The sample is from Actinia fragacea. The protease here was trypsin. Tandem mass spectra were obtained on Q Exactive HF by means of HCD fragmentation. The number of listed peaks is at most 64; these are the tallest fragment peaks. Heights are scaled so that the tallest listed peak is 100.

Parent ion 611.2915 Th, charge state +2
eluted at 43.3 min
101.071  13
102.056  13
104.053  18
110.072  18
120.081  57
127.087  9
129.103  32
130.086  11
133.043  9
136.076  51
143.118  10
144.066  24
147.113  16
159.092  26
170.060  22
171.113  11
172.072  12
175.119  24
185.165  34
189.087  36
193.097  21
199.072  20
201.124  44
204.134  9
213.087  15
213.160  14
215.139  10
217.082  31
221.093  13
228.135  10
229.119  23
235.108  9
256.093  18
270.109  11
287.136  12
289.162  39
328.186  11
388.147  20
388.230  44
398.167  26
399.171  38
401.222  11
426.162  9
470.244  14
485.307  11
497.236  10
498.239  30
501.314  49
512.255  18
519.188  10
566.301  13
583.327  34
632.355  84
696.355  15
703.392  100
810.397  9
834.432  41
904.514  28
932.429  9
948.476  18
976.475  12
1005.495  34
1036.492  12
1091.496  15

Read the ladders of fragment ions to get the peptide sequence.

The neutral mass of the precursor (m/z 611.2915, 2+) is 1220.568 Da.

Beginning at water plus a proton (19.018), read the y ions from the C-terminus:
y1 175.119: +156.101 = R
y ion 289.162: +114.043 = a mass that would fit N, or G + G
y ion 388.230: +99.068 = V
y ion 501.314: +113.084 = L/I
y ion 632.355: +131.041 = M
y ion 703.392: +71.037 = A
y ion 834.432: +131.040 = M
y ion 948.476: +114.044 = N
y ion 1005.495: +57.019 = G
The gap from the last y ion to the whole peptide (MH+) is 216.08, which corresponds to possibly D + T, or E + S (order not shown)

b fragments, read from the N-terminus, starting with one proton (1.007):
b2 217.082: +216.075 = possibly D + T, or E + S (order not shown)
b4 388.147: +171.065 = possibly G + N (order not shown)
b5 519.188: +131.041 = M

What the steps support is [216.075 Da]GNMAMLV[114.043 Da]R; they leave the rest open. Mass does not tell L from I, so L stands for either.

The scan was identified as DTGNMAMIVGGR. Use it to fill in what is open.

The gap of 216.075 is DT, calculated 216.075.
The gap of 114.043 is GG, calculated 114.043.
Total: 1220.564 Da calculated, 1220.568 Da from the precursor.

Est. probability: 99%
Fragment annotation: 175.12 [y1], 289.16 [y3], 388.23 [y4], 501.31 [y5], 632.36 [y6], 703.39 [y7], 834.43 [y8], 948.48 [y9], 1005.50 [y10], 217.08 [b2], 388.15 [b4], 519.19 [b5], 199.07 [b2-18], 256.09 [b3-18], 189.09 [a2], 401.22 [int. MIVG], 104.05 [imm M]